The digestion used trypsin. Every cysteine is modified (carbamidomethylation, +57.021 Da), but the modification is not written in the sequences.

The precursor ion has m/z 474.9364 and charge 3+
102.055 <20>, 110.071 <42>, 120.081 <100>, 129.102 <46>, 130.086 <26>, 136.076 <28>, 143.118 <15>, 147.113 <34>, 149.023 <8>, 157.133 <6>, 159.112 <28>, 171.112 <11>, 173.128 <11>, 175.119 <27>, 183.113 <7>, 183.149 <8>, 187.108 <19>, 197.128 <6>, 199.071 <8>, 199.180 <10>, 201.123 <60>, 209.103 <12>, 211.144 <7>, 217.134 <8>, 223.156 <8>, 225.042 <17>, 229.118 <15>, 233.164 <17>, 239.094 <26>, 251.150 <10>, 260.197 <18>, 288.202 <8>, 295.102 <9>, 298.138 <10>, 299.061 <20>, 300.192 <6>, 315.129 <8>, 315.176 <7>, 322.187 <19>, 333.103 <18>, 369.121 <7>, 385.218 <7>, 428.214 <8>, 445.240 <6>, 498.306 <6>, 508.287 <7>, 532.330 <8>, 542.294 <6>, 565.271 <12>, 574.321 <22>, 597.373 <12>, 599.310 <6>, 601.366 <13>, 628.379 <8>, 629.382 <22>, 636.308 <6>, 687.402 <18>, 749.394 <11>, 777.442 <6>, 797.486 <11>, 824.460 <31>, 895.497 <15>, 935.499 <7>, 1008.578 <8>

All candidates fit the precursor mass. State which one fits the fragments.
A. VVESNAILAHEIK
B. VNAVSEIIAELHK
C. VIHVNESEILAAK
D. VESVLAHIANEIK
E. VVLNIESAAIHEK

Selected: D, VESVLAHIANEIK.

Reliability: firm
Annotated peaks: 147.113 = y1 | 260.197 = y2 | 574.321 = y5 | 687.402 = y6 | 824.460 = y7 | 895.497 = y8 | 1008.578 = y9 | 229.118 = b2 | 129.102 = y1-H2O | 130.086 = y1-NH3 | 298.138 = b3-H2O | 201.123 = a2 | 300.192 = internal SVL | 315.129 = internal ANE | 322.187 = internal LAH | 428.214 = internal IANE | 102.055 = immonium E | 110.071 = immonium H